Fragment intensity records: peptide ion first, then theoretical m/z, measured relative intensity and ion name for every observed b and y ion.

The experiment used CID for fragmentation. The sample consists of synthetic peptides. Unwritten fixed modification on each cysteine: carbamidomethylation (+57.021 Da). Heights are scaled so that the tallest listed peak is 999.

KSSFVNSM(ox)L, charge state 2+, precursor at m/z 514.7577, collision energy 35
x=216.134 y=32 b2
x=279.137 y=145 y2
x=303.166 y=48 b3
x=332.177 y=48 b6(2+)
x=366.169 y=354 y3
x=375.693 y=64 b7(2+)
x=449.210 y=999 b8(2+)
x=450.235 y=322 b4
x=480.212 y=693 y4
x=549.303 y=870 b5
x=579.281 y=226 y5
x=663.346 y=451 b6
x=726.349 y=113 y6
x=750.378 y=226 b7
x=813.381 y=48 y7
x=897.413 y=580 b8
x=900.413 y=48 y8

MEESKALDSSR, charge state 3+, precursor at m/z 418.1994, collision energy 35
x=261.090 y=180 b2
x=262.151 y=30 y2
x=289.151 y=10 y5(2+)
x=349.183 y=70 y3
x=388.717 y=20 y7(2+)
x=390.133 y=20 b3
x=395.194 y=40 b7(2+)
x=432.233 y=100 y8(2+)
x=452.708 y=30 b8(2+)
x=464.210 y=110 y4
x=496.754 y=819 y9(2+)
x=561.275 y=999 y10(2+)
x=577.294 y=30 y5
x=605.260 y=10 b5
x=648.331 y=30 y6
x=676.297 y=10 b6

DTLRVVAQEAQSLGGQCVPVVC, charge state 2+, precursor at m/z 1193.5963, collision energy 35
x=474.238 y=599 y4
x=486.267 y=30 b4
x=573.307 y=50 y5
x=585.336 y=50 b5
x=684.404 y=210 b6
x=706.381 y=10 b13(2+)
x=733.337 y=60 y6
x=734.891 y=20 b14(2+)
x=755.441 y=110 b7
x=827.431 y=20 b16(2+)
x=861.396 y=40 y7
x=883.500 y=200 b8
x=907.447 y=30 b17(2+)
x=918.417 y=60 y8
x=956.981 y=180 b18(2+)
x=975.439 y=380 y9
x=1005.507 y=50 b19(2+)
x=1012.542 y=260 b9
x=1029.017 y=30 y19(2+)
x=1055.042 y=390 b20(2+)
x=1083.579 y=240 b10
x=1088.523 y=120 y10
x=1104.576 y=529 b21(2+)
x=1136.083 y=30 y21(2+)
x=1175.555 y=250 y11
x=1211.638 y=490 b11
x=1298.670 y=190 b12
x=1303.613 y=100 y12
x=1374.650 y=110 y13
x=1411.754 y=939 b13
x=1468.775 y=190 b14
x=1503.693 y=80 y14
x=1525.797 y=80 b15
x=1631.752 y=60 y15
x=1653.855 y=190 b16
x=1702.789 y=110 y16
x=1801.857 y=10 y17
x=1813.886 y=80 b17
x=1912.955 y=999 b18

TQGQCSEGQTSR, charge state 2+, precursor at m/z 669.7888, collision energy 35
x=230.114 y=150 b2
x=262.151 y=50 y2
x=339.164 y=60 y6(2+)
x=363.199 y=140 y3
x=415.194 y=110 b4
x=462.696 y=70 y8(2+)
x=491.257 y=110 y4
x=526.725 y=20 y9(2+)
x=548.279 y=310 y5
x=555.236 y=80 y10(2+)
x=575.224 y=50 b5
x=619.265 y=60 y11(2+)
x=677.321 y=100 y6
x=764.353 y=240 y7
x=791.299 y=20 b7
x=924.384 y=230 y8
x=976.379 y=60 b9
x=1052.443 y=150 y9
x=1109.464 y=999 y10
x=1164.459 y=50 b11

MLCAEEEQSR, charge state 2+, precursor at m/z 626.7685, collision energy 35
x=245.132 y=150 b2
x=262.151 y=130 y2
x=324.651 y=40 y5(2+)
x=389.172 y=20 y6(2+)
x=390.210 y=170 y3
x=405.162 y=350 b3
x=424.691 y=20 y7(2+)
x=476.200 y=90 b4
x=504.706 y=999 y8(2+)
x=519.252 y=320 y4
x=561.248 y=190 y9(2+)
x=605.242 y=250 b5
x=648.295 y=410 y5
x=734.285 y=110 b6
x=777.337 y=490 y6
x=848.374 y=699 y7
x=863.327 y=80 b7
x=991.386 y=210 b8
x=1008.405 y=779 y8
x=1078.418 y=90 b9
x=1121.489 y=30 y9

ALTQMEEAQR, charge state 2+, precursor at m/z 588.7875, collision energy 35
x=175.119 y=50 y1
x=185.128 y=50 b2
x=286.176 y=100 b3
x=303.178 y=140 y2
x=374.215 y=200 y3
x=414.235 y=60 b4
x=446.203 y=50 y7(2+)
x=496.727 y=999 y8(2+)
x=503.257 y=270 y4
x=545.275 y=220 b5
x=553.269 y=70 y9(2+)
x=632.300 y=450 y5
x=674.318 y=130 b6
x=763.340 y=450 y6
x=803.360 y=120 b7
x=874.398 y=140 b8
x=891.399 y=200 y7
x=992.447 y=230 y8
x=1002.456 y=160 b9

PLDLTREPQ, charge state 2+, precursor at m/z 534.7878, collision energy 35
x=211.144 y=170 b2
x=244.129 y=210 y2
x=315.664 y=10 y5(2+)
x=326.171 y=340 b3
x=348.706 y=30 b6(2+)
x=372.206 y=20 y6(2+)
x=373.172 y=30 y3
x=413.227 y=60 b7(2+)
x=429.719 y=30 y7(2+)
x=439.255 y=170 b4
x=461.753 y=200 b8(2+)
x=486.261 y=190 y8(2+)
x=529.273 y=80 y4
x=540.303 y=20 b5
x=630.321 y=500 y5
x=696.404 y=180 b6
x=743.405 y=300 y6
x=825.446 y=420 b7
x=858.432 y=999 y7
x=922.499 y=100 b8
x=971.516 y=140 y8

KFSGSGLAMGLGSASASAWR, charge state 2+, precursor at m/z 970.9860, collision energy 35
x=276.171 y=20 b2
x=361.198 y=50 y2
x=363.203 y=10 b3
x=432.235 y=50 y3
x=468.734 y=20 b10(2+)
x=503.259 y=30 y10(2+)
x=507.256 y=30 b5
x=519.267 y=100 y4
x=531.770 y=20 y11(2+)
x=553.787 y=10 b12(2+)
x=564.278 y=30 b6
x=590.305 y=110 y5
x=632.821 y=30 b14(2+)
x=676.337 y=20 b15(2+)
x=677.362 y=400 b7
x=689.351 y=30 y14(2+)
x=711.856 y=20 b16(2+)
x=748.399 y=390 b8
x=755.372 y=30 b17(2+)
x=761.378 y=20 y16(2+)
x=790.891 y=50 b18(2+)
x=833.404 y=40 y18(2+)
x=835.406 y=190 y8
x=879.439 y=340 b9
x=883.930 y=50 b19(2+)
x=892.427 y=999 y9
x=906.939 y=230 y19(2+)
x=936.461 y=80 b10
x=1005.511 y=220 y10
x=1049.545 y=300 b11
x=1062.533 y=999 y11
x=1106.566 y=100 b12
x=1193.573 y=839 y12
x=1264.610 y=799 y13
x=1351.667 y=70 b15
x=1377.694 y=110 y14
x=1422.705 y=100 b16
x=1434.716 y=210 y15
x=1509.737 y=20 b17
x=1521.748 y=110 y16
x=1578.769 y=170 y17
x=1580.774 y=30 b18
x=1665.801 y=180 y18
x=1766.853 y=50 b19
x=1812.870 y=80 y19

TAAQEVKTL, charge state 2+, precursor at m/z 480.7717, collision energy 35
x=173.092 y=475 b2
x=233.150 y=799 y2
x=244.129 y=225 b3
x=359.211 y=50 y6(2+)
x=361.245 y=774 y3
x=364.701 y=50 b7(2+)
x=372.188 y=275 b4
x=394.729 y=599 y7(2+)
x=415.224 y=475 b8(2+)
x=430.248 y=50 y8(2+)
x=460.313 y=450 y4
x=501.230 y=250 b5
x=589.356 y=549 y5
x=600.299 y=949 b6
x=717.414 y=450 y6
x=728.394 y=849 b7
x=788.451 y=999 y7
x=829.441 y=674 b8
x=859.488 y=25 y8

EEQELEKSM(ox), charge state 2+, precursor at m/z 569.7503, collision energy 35
x=166.053 y=155 y1
x=253.085 y=224 y2
x=259.092 y=69 b2
x=381.180 y=689 y3
x=387.151 y=52 b3
x=440.708 y=327 y7(2+)
x=443.711 y=86 b7(2+)
x=487.227 y=792 b8(2+)
x=505.229 y=723 y8(2+)
x=510.223 y=999 y4
x=516.194 y=241 b4
x=623.307 y=551 y5
x=629.278 y=138 b5
x=752.349 y=293 y6
x=758.320 y=103 b6
x=880.408 y=103 y7
x=886.415 y=52 b7
x=973.447 y=276 b8

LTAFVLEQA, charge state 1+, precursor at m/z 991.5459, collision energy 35
x=433.245 y=10 b4
x=460.240 y=60 y4
x=532.313 y=160 b5
x=559.309 y=60 y5
x=645.397 y=210 b6
x=706.377 y=70 y6
x=774.440 y=490 b7
x=777.414 y=50 y7
x=902.498 y=999 b8

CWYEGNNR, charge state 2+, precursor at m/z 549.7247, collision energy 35
x=175.119 y=20 y1
x=289.162 y=40 y2
x=347.117 y=400 b2
x=376.670 y=40 y6(2+)
x=403.205 y=50 y3
x=460.226 y=360 y4
x=510.181 y=220 b3
x=589.269 y=390 y5
x=639.223 y=120 b4
x=752.332 y=999 y6
x=924.331 y=20 b7
x=938.411 y=30 y7